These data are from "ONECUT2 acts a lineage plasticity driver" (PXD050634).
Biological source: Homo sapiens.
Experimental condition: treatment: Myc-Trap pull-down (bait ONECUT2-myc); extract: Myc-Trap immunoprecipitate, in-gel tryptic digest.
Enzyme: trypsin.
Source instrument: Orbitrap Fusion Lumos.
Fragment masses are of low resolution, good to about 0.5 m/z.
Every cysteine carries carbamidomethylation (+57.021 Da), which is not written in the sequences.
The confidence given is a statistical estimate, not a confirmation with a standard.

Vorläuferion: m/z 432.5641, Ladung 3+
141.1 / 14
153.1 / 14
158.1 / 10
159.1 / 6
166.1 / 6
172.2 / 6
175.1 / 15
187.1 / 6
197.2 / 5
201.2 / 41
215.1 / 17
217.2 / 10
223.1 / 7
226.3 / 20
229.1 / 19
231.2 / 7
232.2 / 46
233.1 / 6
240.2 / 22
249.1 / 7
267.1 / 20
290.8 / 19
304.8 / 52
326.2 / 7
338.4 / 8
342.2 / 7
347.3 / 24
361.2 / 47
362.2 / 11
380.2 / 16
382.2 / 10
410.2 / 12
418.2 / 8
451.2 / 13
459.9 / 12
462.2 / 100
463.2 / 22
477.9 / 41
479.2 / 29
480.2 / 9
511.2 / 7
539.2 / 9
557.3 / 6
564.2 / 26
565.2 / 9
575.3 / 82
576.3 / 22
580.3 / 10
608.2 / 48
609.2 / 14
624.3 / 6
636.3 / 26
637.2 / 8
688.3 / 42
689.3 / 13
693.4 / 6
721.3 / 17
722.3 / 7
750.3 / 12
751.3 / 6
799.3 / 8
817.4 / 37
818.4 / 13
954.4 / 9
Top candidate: M(+15.99)ALEFNRLASK (60%); alternatively something unlisted (40%)
Assigned peaks:
153.1 y3^2
217.2 y2-17
304.8 b5^2
539.2 y9^2
557.3 y5-17
575.3 b10^2 or y10^2
608.2 b5
609.2 b5 iso1
688.3 y6
689.3 y6 iso1